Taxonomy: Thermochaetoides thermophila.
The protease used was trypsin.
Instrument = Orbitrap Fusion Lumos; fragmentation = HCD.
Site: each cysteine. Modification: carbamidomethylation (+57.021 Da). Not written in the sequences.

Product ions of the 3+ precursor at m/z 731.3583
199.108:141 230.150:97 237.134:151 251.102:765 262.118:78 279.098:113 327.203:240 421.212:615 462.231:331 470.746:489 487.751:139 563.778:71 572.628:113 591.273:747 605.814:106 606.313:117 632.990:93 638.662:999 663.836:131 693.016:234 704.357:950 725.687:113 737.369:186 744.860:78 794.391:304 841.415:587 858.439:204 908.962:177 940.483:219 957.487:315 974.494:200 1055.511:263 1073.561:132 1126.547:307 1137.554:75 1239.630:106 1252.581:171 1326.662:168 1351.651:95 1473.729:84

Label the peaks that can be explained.
* 462.231 = y4
* 591.273 = y5
* 704.357 = y6
* 841.415 = y7
* 421.212 = y7++
* 940.483 = y8
* 470.746 = y8++
* 1055.511 = y9
* 1126.547 = y10
* 563.778 = y10++
* 1239.630 = y11
* 1326.662 = y12
* 663.836 = y12++
* 1473.729 = y13
* 737.369 = y13++
* 794.391 = y14++
* 858.439 = y15++
* 908.962 = y16++
* 606.313 = y16+++
* 957.487 = y17++
* 638.662 = y17+++
* 693.016 = y18+++
* 279.098 = b2
* 1137.554 = b10
* 1252.581 = b11
* 1351.651 = b12
* 744.860 = b13++
* 251.102 = a2
* 725.687 = parent-NH3+++
* 199.108 = int. PT
* 230.150 = int. TK
* 237.134 = int. VH
* 262.118 = int. NF
* 327.203 = int. PTK

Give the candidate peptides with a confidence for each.
DYPTKNFSLADVHIEGTER [0.99]